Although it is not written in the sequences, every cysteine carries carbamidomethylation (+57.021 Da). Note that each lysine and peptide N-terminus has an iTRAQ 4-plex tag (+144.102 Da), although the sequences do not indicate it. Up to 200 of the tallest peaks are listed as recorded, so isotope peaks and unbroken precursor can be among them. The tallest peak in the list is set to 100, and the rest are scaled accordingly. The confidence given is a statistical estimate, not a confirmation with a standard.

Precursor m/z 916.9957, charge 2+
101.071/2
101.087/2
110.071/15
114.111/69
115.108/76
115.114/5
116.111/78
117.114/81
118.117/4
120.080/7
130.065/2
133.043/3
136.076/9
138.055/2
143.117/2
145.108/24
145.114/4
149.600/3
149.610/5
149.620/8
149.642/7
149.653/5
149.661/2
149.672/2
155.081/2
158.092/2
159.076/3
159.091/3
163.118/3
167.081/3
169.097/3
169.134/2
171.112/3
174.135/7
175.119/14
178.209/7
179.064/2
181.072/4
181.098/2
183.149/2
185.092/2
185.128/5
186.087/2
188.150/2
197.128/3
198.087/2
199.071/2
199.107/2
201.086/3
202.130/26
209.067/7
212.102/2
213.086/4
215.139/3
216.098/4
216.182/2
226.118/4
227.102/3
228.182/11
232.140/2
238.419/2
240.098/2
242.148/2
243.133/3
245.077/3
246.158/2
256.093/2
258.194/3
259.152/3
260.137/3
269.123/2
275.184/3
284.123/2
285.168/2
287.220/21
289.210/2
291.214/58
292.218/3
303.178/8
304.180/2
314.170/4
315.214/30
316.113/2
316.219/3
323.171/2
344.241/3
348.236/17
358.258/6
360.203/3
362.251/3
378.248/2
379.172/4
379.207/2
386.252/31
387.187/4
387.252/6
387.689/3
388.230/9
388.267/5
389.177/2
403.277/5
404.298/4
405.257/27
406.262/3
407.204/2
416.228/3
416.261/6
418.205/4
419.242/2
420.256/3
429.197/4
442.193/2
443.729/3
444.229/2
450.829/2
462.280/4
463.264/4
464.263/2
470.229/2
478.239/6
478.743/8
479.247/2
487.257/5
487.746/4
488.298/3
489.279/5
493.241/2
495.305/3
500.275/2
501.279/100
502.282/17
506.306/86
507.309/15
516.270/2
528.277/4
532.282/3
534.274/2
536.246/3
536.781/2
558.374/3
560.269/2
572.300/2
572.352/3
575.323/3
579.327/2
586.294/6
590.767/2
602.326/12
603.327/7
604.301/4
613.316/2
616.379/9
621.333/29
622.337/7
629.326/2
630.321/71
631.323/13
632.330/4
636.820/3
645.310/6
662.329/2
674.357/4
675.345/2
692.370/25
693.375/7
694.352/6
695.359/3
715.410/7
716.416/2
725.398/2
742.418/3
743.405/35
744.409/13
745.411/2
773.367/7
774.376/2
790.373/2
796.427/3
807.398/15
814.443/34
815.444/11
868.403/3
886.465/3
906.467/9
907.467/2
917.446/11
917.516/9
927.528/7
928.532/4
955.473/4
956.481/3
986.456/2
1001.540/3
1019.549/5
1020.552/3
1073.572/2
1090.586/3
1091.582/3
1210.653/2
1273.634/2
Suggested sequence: GLADELALVDADTNK (0.99)
Chemical formula: C73[13C]6H133N19[15N]2O28; Theoretical neutral mass: 1831.9771 Da; Error: -0.1 ppm; Explained intensity: 71%; Backbone bonds with an ion: 14 of 14; Measured neutral mass: 1831.977 Da
What each peak is:
ion	m/z
y1+	291.214
y2+	405.257
y3+	506.306
y4+	621.333
y5+	692.370
y6+	807.398
y7+	906.467
y8+	1019.549
y9+	1090.586
b1+	202.130
b2+	315.214
b3+	386.252
b4+	501.279
b5+	630.321
b6+	743.405
b7+	814.443
b8+	927.528
y2-NH3+	388.230
y3-H2O+	488.298
y3-NH3+	489.279
y4-NH3+	604.301
y5-H2O+	674.357
y5-NH3+	675.345
y6-NH3+	790.373
y8-H2O+	1001.540
b6-H2O+	725.398
b7-H2O+	796.427
a1+	174.135
a2+	287.220
a3+	358.258
a5+	602.326
a6+	715.410
int LA	185.128
int TN-H2O	198.087
int EL-CO	215.139
int TN	216.098
int EL	243.133
int DE	245.077
int ELA	314.170
int ADE	316.113
int LADE	429.197
intact tag	145.108
tag reporter	114.111
tag reporter	115.108
tag reporter	115.114
tag reporter	116.111
tag reporter	117.114
tag reporter iso1	118.117
y1+ iso1	292.218
b2+ iso1	316.219
b3+ iso1	387.252
y2+ iso1	406.262
b4+ iso1	502.282
y3+ iso1	507.309
a5+ iso1	603.327
y4+ iso1	622.337
b5+ iso1	631.323
b5+ iso2	632.330
y5+ iso1	693.375
a6+ iso1	716.416
b6+ iso1	744.409
b6+ iso2	745.411
b7+ iso1	815.444
y7+ iso1	907.467
b8+ iso1	928.532
y8+ iso1	1020.552
y9+ iso1	1091.582

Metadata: Sample source (organism): Mus musculus. Experimental condition: material: sperm; itraq mix: Cmtm4 knockout and wild type. The digest was prepared with trypsin. Spectra from Q Exactive.